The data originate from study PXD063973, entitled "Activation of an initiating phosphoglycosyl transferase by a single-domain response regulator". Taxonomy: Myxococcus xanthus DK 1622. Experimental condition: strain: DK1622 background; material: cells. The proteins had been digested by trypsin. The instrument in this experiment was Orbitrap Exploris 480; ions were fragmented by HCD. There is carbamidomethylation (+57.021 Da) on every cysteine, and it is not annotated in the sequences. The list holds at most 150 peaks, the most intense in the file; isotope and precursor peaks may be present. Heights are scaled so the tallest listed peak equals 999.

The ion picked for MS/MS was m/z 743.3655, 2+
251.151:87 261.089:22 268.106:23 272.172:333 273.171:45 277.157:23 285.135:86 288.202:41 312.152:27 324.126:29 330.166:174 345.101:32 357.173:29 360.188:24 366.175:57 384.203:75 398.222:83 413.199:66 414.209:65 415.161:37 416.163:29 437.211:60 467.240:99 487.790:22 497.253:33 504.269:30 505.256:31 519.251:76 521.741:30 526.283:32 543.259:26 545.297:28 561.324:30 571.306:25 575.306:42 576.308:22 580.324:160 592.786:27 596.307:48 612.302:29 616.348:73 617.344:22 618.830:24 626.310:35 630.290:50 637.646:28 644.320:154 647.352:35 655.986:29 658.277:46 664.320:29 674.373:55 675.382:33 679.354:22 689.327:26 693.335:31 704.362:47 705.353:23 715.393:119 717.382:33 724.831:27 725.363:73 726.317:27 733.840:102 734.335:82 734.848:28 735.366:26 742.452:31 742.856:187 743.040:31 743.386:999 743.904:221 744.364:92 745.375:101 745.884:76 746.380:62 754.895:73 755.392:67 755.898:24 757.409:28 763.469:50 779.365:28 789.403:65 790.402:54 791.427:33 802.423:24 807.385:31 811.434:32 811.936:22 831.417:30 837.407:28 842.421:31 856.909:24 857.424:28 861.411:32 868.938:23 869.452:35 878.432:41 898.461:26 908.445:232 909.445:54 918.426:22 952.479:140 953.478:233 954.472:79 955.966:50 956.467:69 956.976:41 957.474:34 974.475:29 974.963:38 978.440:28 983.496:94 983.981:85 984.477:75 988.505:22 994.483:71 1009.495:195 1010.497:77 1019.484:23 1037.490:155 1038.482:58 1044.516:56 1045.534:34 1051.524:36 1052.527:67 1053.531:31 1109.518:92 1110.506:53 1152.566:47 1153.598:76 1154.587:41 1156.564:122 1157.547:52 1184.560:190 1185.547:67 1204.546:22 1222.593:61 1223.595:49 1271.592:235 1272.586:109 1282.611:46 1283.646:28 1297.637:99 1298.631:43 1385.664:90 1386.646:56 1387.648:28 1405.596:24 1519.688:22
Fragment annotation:
  288.202 y2
  312.152 b3-H2O
  330.166 b3
  505.256 y8(2+)
  545.297 y4
  616.348 y5
  745.375 y6
  746.380 y6 iso1
  908.445 y7
  909.445 y7 iso1
  1009.495 y8
  1010.497 y8 iso1
  1156.564 y9
  1271.592 y10
  1272.586 y10 iso1
Interpretation: TLDFTYEAQEIR
Assignment confidence: 0.99
Also possible: n/a
Modified residues: none; Chemical formula: C66H100N16O23; Monoisotopic mass: 1484.7147 Da; Matched intensity: 16%; Backbone bonds with an ion: 8 of 11; Source protein: Isoleucine--tRNA ligase (ileS, Q1DFE1); Position in protein: 166-177; Species: Myxococcus xanthus; Measured neutral mass: 1484.716 Da; Order not shown by the fragments: T1-L2, Q9-E10, I11-R12